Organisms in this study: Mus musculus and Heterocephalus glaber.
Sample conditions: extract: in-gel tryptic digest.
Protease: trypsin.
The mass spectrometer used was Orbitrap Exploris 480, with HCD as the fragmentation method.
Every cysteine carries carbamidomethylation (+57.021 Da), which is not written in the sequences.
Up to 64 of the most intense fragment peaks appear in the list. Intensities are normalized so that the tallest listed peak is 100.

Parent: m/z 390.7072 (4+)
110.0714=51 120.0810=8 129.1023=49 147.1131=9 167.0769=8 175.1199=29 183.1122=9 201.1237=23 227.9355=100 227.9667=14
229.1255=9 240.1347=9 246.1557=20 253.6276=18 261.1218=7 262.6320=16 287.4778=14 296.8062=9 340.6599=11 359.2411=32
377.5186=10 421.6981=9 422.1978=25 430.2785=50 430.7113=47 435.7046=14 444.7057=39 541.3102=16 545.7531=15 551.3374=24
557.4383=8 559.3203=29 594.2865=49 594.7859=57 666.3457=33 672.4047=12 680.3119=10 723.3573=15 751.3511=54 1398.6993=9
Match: EREHQAHLEALAR
Probability correct: 99%
Other possibilities: none
Modifications: none; Elemental formula: C65H106N24O21; Bonds covered: 8 of 12; Observed mass: 1558.800 Da
Peak identities: imm H (110.0714), y1 (175.1199), y2 (246.1557), b7+++ (296.8062), b5++ (340.6599), y3 (359.2411), b9+++ (377.5186), y4 (430.2785), b7-H2O++ (435.7046), b7++ (444.7057), y5-H2O (541.3102), y5 (559.3203), y6 (672.4047), b5 (680.3119), a6 (723.3573), b6 (751.3511)